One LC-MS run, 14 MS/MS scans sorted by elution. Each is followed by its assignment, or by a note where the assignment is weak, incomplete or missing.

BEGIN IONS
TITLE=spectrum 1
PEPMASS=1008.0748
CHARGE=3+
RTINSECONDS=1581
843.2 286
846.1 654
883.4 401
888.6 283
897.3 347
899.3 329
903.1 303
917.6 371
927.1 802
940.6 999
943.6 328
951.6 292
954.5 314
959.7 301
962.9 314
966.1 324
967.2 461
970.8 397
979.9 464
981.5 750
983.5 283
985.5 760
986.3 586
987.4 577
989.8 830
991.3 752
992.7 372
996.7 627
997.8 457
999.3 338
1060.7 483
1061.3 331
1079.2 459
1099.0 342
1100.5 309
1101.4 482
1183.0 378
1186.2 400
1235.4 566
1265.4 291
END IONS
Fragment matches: y11 (883.4), y12 (940.6), y20^2+ (846.1), b23^2+ (962.9), y36-18^3+ or y36-17^3+ (983.5)
Match: GGSHGGGSGFGGESGGSYGGGEEASGSGGGYGGGSGK - 60% / anything else - 40%

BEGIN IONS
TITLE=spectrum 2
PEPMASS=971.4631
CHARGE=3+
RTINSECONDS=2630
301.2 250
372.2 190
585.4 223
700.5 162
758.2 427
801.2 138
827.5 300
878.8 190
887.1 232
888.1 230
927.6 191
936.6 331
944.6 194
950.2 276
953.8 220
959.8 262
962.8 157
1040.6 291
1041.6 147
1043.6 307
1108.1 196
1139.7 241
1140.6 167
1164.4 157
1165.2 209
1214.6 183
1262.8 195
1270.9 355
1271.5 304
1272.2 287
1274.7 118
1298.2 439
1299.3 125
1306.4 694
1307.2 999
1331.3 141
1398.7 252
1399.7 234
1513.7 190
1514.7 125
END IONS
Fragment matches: y3 (301.2), y4 (372.2), y6 (585.4), y8 (827.5), y10 (1040.6), y11 (1139.7), y14 (1398.7), y15 (1513.7), y25^2+ (1331.3), b10 (1214.6), b13^2+ (758.2), b14^2+ (801.2), b17^2+ (936.6), b19^2+ (1043.6), b20^2+ (1108.1), b21^2+ (1164.4), b23^2+ (1270.9), b24^2+ (1306.4), y10 isotope (1041.6), y11 isotope (1140.6)
Match: NHKEEM(ox)SQLTGQN(deam)SGDVNVEINVAPGK - 80% / NHKEEM(ox)SQLTGQ(deam)NSGDVNVEINVAPGK - 5% / anything else - 15%
Positional isomers that this scan does not fully resolve.

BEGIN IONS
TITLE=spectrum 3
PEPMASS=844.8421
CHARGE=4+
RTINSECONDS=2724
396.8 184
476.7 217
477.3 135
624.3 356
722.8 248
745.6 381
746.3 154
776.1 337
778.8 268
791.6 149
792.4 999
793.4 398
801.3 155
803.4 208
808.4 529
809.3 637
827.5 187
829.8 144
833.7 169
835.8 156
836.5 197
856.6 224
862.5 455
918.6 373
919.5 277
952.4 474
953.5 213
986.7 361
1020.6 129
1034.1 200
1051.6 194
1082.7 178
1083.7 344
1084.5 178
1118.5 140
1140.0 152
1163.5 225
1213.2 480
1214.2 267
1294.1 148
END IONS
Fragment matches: y6 (624.3), y8 (792.4), y8^2+ (396.8), y9 (952.4), y9^2+ (476.7), y10 (1051.6), b19^2+ (1083.7), b19^3+ (722.8), b20^2+ (1163.5), b20^3+ (776.1), b21^2+ (1213.2), b21^3+ (809.3), b22^3+ (862.5), b24^3+ (918.6), b26^3+ (986.7), y24-18^2+ (1294.1), a7 (801.3), y8 isotope (793.4), y9 isotope (953.5)
Match: DRPC(cam)QN(deam)GGQC(cam)HDSESSSYVC(cam)VC(cam)PAGFTGSR - 70% / DRPC(cam)Q(deam)NGGQC(cam)HDSESSSYVC(cam)VC(cam)PAGFTGSR - 5% / DRPC(cam)QNGGQ(deam)C(cam)HDSESSSYVC(cam)VC(cam)PAGFTGSR - 5% / anything else - 20%
Positional isomers that this scan does not fully resolve.

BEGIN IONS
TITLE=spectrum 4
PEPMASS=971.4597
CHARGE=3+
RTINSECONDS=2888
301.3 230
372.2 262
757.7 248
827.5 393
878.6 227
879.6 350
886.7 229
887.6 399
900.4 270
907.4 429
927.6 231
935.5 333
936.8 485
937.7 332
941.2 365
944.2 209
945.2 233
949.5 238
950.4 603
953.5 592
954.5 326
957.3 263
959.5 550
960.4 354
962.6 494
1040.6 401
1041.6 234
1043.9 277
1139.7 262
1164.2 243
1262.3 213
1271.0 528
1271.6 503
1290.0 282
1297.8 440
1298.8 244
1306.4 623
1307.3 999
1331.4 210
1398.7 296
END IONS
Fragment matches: y3 (301.3), y4 (372.2), y8 (827.5), y10 (1040.6), y11 (1139.7), y14 (1398.7), y18^2+ (900.4), y19^2+ (957.3), y25^2+ (1331.4), b11 (1271.6), b13^2+ (757.7), b16^2+ (887.6), b17^2+ (936.8), b19^2+ (1043.9), b23^2+ (1271.0), b24^2+ (1306.4), b16-18^2+ (878.6), b23-18^2+ (1262.3), b24-18^2+ (1297.8), y10 isotope (1041.6)
Match: NHKEEM(ox)SQLTGQ(deam)NSGDVNVEINVAPGK - 40% / NHKEEM(ox)SQLTGQN(deam)SGDVNVEINVAPGK - 25% / N(deam)HKEEM(ox)SQLTGQNSGDVNVEINVAPGK - 10% / NHKEEM(ox)SQ(deam)LTGQNSGDVNVEINVAPGK - 10% / anything else - 15%
Positional isomers that this scan does not fully resolve.

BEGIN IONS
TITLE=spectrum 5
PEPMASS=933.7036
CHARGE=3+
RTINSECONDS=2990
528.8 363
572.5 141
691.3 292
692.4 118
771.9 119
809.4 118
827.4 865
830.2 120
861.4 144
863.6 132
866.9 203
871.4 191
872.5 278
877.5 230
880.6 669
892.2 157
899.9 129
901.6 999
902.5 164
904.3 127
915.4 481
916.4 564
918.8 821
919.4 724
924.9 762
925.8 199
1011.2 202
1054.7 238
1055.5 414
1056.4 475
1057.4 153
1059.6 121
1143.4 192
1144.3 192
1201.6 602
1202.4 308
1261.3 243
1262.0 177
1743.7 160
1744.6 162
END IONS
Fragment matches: y6 (830.2), y8 (1056.4), y8^2+ (528.8), y9 (1143.4), y9^2+ (572.5), y15^2+ (918.8), y17^2+ (1011.2), y18^2+ (1054.7), y21^2+ (1201.6), b7 (691.3), b17 (1743.7), b17^2+ (872.5), b17-18^2+ (863.6), b7 isotope (692.4), y8 isotope (1057.4), b17 isotope (1744.6)
Match: GNPEPPVSGEM(ox)DDN(deam)SLSPEAC(cam)YEC(cam)K - 75% / anything else - 25%

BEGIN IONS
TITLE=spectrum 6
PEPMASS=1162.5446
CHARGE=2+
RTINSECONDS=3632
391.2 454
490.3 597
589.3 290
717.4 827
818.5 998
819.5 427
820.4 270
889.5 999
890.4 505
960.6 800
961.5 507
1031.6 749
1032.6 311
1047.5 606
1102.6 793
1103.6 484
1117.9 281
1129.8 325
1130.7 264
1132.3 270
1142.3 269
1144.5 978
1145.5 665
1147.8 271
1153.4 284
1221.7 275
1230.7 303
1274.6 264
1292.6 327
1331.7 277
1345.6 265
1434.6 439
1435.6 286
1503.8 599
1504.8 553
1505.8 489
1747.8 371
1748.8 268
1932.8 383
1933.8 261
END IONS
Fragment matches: y3 (391.2), y4 (490.3), y5 (589.3), y7 (717.4), y8 (818.5), y9 (889.5), y10 (960.6), y11 (1031.6), y12 (1102.6), y13 (1230.7), y14 (1331.7), y16 (1503.8), y18 (1747.8), b7 (820.4), b11 (1221.7), b12 (1292.6), b14 (1434.6), b20 (1932.8), b12-18 (1274.6), b13-18 (1345.6), precursor-18^2+ (1153.4), y8 isotope (819.5), y9 isotope (890.4), y10 isotope (961.5), y11 isotope (1032.6), y12 isotope (1103.6), b14 isotope (1435.6), y16 isotope (1504.8), y18 isotope (1748.8), b20 isotope (1933.8)
Match: TFVEVDEN(deam)GTQAAAATGAVVSER picked at isotope +1 - 90%

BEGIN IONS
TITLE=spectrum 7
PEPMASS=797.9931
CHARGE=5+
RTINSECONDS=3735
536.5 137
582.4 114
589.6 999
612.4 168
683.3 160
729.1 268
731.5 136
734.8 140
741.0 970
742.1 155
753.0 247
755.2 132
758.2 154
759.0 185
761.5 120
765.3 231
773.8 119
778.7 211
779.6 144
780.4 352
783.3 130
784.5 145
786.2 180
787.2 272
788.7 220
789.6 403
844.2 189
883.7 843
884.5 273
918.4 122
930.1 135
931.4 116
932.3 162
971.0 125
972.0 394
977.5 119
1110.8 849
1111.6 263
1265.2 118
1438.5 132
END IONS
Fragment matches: y10^2+ (536.5), y13^2+ (729.1), y14^2+ (778.7), y16^2+ (883.7), b20^2+ (1110.8), b20^3+ (741.0), b23^2+ (1265.2)
Match: VYNLDFNPPHVHGIDDVTGEPLVQQEDDKPEAVAAR picked at isotope +1 - 40% / anything else - 60%

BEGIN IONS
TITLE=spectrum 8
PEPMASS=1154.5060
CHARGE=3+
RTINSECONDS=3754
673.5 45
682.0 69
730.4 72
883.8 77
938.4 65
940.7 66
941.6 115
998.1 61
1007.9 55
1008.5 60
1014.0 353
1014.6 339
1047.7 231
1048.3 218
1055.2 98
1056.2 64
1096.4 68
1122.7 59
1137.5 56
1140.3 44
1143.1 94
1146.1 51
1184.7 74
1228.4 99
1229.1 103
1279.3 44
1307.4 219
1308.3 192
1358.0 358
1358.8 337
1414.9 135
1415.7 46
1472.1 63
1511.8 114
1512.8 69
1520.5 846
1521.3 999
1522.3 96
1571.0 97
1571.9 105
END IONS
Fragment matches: y7 (938.4), y11^2+ (682.0), y17^2+ (1055.2), y19^2+ (1184.7), y20^2+ (1228.4), y22^2+ (1307.4), y23^2+ (1358.0), y26^2+ (1520.5), y26^3+ (1014.0), y27^2+ (1571.0), y27^3+ (1047.7), b27^2+ (1521.3), b7-18 (730.4)
Match: TGYTPDITGTSC(cam)VDLNEC(cam)N(deam)QAPKPC(cam)NFIC(cam)K - 40% / TGYTPDITGTSC(cam)VDLN(deam)EC(cam)NQAPKPC(cam)NFIC(cam)K - 25% / TGYTPDITGTSC(cam)VDLNEC(cam)NQ(deam)APKPC(cam)NFIC(cam)K - 15% / TGYTPDITGTSC(cam)VDLNEC(cam)NQAPKPC(cam)N(deam)FIC(cam)K - 5% / anything else - 15%
Positional isomers that this scan does not fully resolve.

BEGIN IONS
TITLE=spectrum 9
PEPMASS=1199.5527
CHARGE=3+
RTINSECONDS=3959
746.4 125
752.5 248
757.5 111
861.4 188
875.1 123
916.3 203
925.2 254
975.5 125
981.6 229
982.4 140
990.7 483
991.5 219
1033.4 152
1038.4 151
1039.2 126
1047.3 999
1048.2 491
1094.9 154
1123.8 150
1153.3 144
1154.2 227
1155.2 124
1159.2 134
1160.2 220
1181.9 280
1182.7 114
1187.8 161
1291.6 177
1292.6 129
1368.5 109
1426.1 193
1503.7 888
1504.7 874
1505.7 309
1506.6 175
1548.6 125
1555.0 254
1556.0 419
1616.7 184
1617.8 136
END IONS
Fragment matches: y6 (746.4), y7 (861.4), y11 (1291.6), y13 (1503.7), y13^2+ (752.5), y14 (1616.7), y26^2+ (1555.0), b13^2+ (757.5), b17^2+ (990.7), b18^2+ (1047.3), b20^2+ (1153.3), b24^2+ (1368.5), b25^2+ (1426.1), b17-18^2+ (981.6), y16^2+ or b16^2+ (925.2), y11 isotope (1292.6), y13 isotope (1504.7), y14 isotope (1617.8)
Match: DIASTPHELYRN(deam)DYATMLPDSTEIDQDTINR picked at isotope +1 - 85% / anything else - 15%

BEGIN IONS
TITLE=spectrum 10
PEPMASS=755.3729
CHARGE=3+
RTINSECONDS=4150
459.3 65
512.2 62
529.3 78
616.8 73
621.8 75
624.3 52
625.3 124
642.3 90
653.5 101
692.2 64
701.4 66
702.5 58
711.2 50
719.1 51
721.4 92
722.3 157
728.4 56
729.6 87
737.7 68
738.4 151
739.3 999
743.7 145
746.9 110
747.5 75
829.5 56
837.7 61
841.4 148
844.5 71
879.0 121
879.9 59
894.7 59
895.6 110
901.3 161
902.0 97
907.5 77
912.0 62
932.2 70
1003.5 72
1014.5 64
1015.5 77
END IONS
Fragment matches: y5 (459.3), y7 (701.4), y8 (829.5), y10 (1014.5), y15^2+ (729.6)
Match: AFSAVDTDGN(deam)GTINAQELGAALK - 40% / AFSAVDTDGNGTIN(deam)AQELGAALK - 25% / AFSAVDTDGNGTINAQ(deam)ELGAALK - 15% / anything else - 20%
Positional isomers that this scan does not fully resolve.

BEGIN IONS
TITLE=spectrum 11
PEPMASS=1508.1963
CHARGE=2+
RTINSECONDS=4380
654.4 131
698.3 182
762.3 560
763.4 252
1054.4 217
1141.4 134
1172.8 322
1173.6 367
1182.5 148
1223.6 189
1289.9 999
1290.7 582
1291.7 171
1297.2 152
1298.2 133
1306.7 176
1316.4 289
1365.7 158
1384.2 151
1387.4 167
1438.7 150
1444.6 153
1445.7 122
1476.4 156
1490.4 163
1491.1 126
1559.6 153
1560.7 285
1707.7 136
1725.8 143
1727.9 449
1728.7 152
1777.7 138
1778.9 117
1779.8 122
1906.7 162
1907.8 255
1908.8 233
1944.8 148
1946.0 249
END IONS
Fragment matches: y6 (762.3), y8 (1054.4), y12 (1560.7), y13 (1707.7), y15 (1907.8), y20^2+ (1172.8), y21^2+ (1223.6), y23^2+ (1316.4), y24^2+ (1365.7), b7-17 (654.4), b15-17 (1438.7), b19-17 (1944.8), y6 isotope (763.4), y15 isotope (1908.8)
Match: VSVVANTPSGPVEAFDFDEYQ(deam)PEM(ox)LEK - 60% / anything else - 40%

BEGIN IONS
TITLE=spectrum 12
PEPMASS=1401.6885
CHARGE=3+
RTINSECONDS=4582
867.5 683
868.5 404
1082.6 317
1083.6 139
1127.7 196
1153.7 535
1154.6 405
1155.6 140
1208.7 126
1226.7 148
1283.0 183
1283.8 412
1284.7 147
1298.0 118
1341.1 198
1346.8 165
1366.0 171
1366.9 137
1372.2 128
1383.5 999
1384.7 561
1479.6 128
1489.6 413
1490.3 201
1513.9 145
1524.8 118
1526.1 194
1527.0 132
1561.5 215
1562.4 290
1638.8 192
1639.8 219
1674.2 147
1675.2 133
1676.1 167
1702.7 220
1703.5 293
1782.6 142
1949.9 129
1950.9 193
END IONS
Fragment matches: y8 (868.5), y10 (1083.6), y11 (1154.6), y14 (1513.9), y21^2+ (1127.7), y24^2+ (1283.0), y25^2+ (1341.1), y28^2+ (1489.6), y30^2+ (1561.5), y32^2+ (1674.2), y33^2+ (1702.7), b10 (1082.6), b12 (1226.7), b16 (1638.8), b19 (1949.9), b38^2+ (1950.9), y11 isotope (1155.6), b16 isotope (1639.8)
Match: YTLSYTAGPQGSPLSDPDVQITGNNIM(ox)LVASQPALQ(deam)GPER - 40% / YTLSYTAGPQGSPLSDPDVQITGNNIM(ox)LVASQ(deam)PALQGPER - 30% / anything else - 30%
Positional isomers that this scan does not fully resolve.

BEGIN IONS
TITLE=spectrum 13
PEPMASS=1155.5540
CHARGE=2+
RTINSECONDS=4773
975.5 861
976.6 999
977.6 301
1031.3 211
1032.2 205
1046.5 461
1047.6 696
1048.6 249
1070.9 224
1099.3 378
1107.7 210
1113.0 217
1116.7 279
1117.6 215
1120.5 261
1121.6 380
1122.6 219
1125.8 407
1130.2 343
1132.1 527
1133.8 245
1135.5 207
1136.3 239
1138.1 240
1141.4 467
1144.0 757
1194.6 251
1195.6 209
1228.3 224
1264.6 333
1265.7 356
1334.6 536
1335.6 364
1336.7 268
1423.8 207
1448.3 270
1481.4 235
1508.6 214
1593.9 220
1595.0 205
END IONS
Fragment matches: y8 (976.6), y9 (1047.6), y10 (1194.6), y11 (1265.7), b10 (1116.7), b12 (1334.6), y8 isotope (977.6), y9 isotope (1048.6), b10 isotope (1117.6), y10 isotope (1195.6), b12 isotope (1335.6)
Match: DMDLVEVNEAFAPQ(deam)YLAVER - 65% / anything else - 35%

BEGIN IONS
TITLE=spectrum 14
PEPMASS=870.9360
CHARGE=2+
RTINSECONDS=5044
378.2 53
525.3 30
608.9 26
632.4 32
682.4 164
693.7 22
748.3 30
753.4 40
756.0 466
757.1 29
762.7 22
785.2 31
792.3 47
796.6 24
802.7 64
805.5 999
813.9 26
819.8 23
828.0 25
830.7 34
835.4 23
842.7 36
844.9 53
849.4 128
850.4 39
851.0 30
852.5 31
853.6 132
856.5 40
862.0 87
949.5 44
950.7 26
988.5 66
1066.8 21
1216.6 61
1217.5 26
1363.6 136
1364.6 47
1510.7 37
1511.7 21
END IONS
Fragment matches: y3 (378.2), y4 (525.3), y6 (753.4), y7 (852.5), y8 (949.5), b6 (632.4), b7 (792.3), b9 (988.5), b11 (1216.6), b12 (1363.6), b13 (1510.7), precursor-18^2+ (862.0), y8 isotope (950.7), b11 isotope (1217.5), b12 isotope (1364.6), b13 isotope (1511.7)
Match: AVAFQDC(cam)PVDLFFVL - 99%

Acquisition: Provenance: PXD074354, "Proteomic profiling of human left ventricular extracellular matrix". This one is from Homo sapiens. The sample: material: decellularized left ventricular extracellular matrix (pooled). The digest was prepared with trypsin. Fragmentation: CID; instrument: LTQ Orbitrap. Fragment tolerance: 0.5 m/z.